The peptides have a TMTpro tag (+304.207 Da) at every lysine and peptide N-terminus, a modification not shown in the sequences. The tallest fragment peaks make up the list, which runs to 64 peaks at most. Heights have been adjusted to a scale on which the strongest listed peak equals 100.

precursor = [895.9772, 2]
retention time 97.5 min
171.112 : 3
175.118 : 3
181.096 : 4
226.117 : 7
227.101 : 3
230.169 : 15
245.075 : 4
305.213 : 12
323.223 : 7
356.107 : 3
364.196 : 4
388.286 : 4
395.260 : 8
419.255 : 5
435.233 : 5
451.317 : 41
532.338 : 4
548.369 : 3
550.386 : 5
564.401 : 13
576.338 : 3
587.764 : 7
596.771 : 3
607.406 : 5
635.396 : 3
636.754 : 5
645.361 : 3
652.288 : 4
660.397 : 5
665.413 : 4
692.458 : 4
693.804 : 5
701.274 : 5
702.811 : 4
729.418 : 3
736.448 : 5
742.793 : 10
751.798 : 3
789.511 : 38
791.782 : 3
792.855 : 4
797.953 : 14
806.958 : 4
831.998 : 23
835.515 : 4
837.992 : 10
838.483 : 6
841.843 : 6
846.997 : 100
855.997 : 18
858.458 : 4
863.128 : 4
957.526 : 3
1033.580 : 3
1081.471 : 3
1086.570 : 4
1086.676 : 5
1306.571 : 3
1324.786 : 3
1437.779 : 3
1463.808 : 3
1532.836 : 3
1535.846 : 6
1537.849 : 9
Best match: NLQS(ph)EVEGVK
Confidence: high, 99%
Also possible: n/a
Mass error: -4.1 ppm
Explained intensity: 20%
Cleavages seen: 8 of 9
Precursor neutral mass: 1789.940 Da
Residues the ladder does not order: S4-E5
Peaks accounted for: 305.21 (tag ion); 419.26 (b1); 451.32 (y1); 532.34 (b2); 550.39 (y2); 607.41 (y3); 660.40 (b3); 729.42 (b4-98); 736.45 (y4); 835.52 (y5); 858.46 (b5-98); 957.53 (b6-98); 1033.58 (y7-98); 1086.57 (b7-98)

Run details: Experimental condition: fraction: 5. Digestion: trypsin. Acquired with HCD fragmentation.